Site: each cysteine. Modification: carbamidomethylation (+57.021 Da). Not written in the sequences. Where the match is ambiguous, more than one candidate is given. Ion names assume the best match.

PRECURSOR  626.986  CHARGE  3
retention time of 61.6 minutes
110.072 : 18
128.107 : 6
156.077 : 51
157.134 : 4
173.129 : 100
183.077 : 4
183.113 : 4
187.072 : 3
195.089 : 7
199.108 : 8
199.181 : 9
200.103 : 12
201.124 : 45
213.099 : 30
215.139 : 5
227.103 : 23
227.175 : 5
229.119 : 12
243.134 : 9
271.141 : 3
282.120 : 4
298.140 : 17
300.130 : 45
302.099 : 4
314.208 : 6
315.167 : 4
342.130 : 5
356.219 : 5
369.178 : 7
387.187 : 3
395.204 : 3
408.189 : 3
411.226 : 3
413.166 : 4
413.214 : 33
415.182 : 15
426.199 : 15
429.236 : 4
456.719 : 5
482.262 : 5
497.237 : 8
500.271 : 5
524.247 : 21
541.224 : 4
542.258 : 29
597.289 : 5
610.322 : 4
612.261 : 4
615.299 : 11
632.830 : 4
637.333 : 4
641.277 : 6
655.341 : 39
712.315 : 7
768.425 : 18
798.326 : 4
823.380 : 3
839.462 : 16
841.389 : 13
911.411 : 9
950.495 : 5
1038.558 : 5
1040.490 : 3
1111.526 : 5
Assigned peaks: 156.077 = y1 | 213.099 = y2 | 300.130 = y3 | 413.214 = y4 | 542.258 = y5 | 655.341 = y6 | 768.425 = y7 | 839.462 = y8 | 1038.558 = y10 | 632.830 = y12²⁺ | 201.124 = b2 | 314.208 = b3 | 429.236 = b4 | 500.271 = b5 | 615.299 = b6 | 841.389 = b8 | 1040.490 = b10 | 1111.526 = b11 | 195.089 = y2-H2O | 282.120 = y3-H2O | 395.204 = y4-H2O | 524.247 = y5-H2O | 637.333 = y6-H2O | 950.495 = y9-NH3 | 183.113 = b2-H2O | 411.226 = b4-H2O | 482.262 = b5-H2O | 597.289 = b6-H2O | 823.380 = b8-H2O | 173.129 = a2 | 187.072 = int(DA) | 199.108 = int(PE-CO) | 199.181 = int(IL-CO) | 200.103 = int(AQ) | 215.139 = int(LE-CO) | 227.103 = int(PE) | 227.175 = int(IL) | 229.119 = int(LD) | 243.134 = int(LE) | 271.141 = int(AQA) | 298.140 = int(PEA) | 302.099 = int(DAD) | 342.130 = int(DPE) | 356.219 = int(LLE) | 387.187 = int(EISG) | 413.166 = int(ADPE) | 415.182 = int(LDAD) | 426.199 = int(PEAQ) | 497.237 = int(PEAQA) | 610.322 = int(PEAQAL) | 110.072 = imm H
Assignment: SILDADPEAQALLEISGH (0.99)
Formula: C81H131N21O30 | Source protein: MTOR-associated protein MEAK7 (MEAK7, Q6P9B6) | Observed mass: 1877.936 Da | Stretches of unproven order: S1-I2, P7-E8, A9-Q10

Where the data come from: Sample organism: Homo sapiens. Tandem mass spectra were obtained by HCD.